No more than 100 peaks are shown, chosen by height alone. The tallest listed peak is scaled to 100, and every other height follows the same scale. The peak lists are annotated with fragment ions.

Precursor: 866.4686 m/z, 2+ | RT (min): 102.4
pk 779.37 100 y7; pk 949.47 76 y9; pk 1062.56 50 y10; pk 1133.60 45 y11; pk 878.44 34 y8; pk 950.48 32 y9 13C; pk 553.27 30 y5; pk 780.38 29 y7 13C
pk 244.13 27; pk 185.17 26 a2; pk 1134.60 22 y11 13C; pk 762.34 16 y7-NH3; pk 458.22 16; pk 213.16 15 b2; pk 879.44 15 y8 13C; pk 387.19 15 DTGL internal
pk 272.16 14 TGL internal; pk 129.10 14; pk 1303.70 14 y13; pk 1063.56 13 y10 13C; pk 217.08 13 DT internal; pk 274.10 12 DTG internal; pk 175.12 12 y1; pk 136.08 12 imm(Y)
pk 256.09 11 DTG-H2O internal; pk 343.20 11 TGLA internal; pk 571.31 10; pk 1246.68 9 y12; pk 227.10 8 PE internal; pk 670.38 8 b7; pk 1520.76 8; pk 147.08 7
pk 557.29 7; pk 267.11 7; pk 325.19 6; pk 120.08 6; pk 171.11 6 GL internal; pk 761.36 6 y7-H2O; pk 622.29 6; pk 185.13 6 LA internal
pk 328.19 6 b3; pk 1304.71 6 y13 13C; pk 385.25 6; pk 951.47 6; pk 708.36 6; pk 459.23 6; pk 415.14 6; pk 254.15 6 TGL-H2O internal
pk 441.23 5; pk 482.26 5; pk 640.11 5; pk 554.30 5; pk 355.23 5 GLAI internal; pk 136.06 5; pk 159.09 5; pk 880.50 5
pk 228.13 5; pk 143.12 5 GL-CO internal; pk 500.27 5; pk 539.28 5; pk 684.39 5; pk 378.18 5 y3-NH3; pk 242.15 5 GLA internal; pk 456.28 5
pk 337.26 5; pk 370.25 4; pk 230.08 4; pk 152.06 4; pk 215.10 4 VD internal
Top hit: LVDTGLAIAVPEGTYGR - very high, 99%
Molecular formula: C77H126N20O25; Calculated monoisotopic mass: 1730.9203 Da; Precursor error: +1.4 ppm; Intensity explained: 76%; Bond coverage: 11 of 16; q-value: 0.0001; Neutral mass: 1730.923 Da; Cleavage: one end was not made by the enzyme; Stretches of unproven order: L1-V2, P11-E12, G13-G16

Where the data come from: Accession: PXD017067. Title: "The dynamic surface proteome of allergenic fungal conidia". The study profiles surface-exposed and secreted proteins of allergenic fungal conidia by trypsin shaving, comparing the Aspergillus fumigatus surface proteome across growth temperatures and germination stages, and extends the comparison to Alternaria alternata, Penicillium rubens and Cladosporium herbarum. The sample: strain: CEA10; material: resting conidia. Protein digestion was performed with trypsin. Which instrument? Q Exactive.